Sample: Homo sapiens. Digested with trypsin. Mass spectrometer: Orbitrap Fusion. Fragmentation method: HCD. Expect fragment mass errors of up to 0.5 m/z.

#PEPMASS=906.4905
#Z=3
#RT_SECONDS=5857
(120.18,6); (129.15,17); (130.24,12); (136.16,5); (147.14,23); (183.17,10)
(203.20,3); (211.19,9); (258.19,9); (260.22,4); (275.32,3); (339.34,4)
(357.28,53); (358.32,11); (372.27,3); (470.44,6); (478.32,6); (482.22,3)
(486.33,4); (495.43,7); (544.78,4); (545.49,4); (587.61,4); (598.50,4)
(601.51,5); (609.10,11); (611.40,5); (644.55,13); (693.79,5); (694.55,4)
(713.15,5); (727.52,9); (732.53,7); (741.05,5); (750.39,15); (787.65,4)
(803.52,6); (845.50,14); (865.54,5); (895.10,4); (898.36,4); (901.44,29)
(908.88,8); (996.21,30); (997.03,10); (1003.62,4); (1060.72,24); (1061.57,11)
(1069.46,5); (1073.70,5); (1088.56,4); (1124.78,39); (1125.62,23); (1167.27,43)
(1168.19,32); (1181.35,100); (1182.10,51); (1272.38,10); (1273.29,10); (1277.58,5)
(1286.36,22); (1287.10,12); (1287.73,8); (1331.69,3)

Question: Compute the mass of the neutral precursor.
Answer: Mass (neutral) 2716.450 Da, computed as (m/z − 1.00728) × 3.

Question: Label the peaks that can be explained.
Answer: F immonium 120.18, y1-H2O 129.15, y1 147.14, y2 260.22, y3-H2O 339.34, y3 357.28, y3 isotope 358.32, y4 470.44, b4 478.32, b9 2+ 544.78, y5 598.50, b10 2+ 609.10, b11 2+ 644.55, b12 2+ 693.79, y6 727.52, b19 3+ 750.39, b7 803.52, y21 3+ 845.50, b17 2+ 996.21, b18 2+ 1060.72, b9 1088.56, b19 2+ 1124.78, b20 2+ 1181.35, b22 2+ 1286.36, b11 1287.73, y11 1331.69

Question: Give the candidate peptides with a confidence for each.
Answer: (+42.01)-AAHRPVEWVQAVVSRFDEQLPIK (high)

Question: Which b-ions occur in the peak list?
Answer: b4, b7, b9, b10, b11, b12, b17, b18, b19, b20 and b22.

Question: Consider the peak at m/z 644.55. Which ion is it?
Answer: m/z 644.55: b11 2+, the first 11 residues (AAHRPVEWVQA), charge 2+.

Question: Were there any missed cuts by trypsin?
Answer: 1, on the C-terminal side of R15.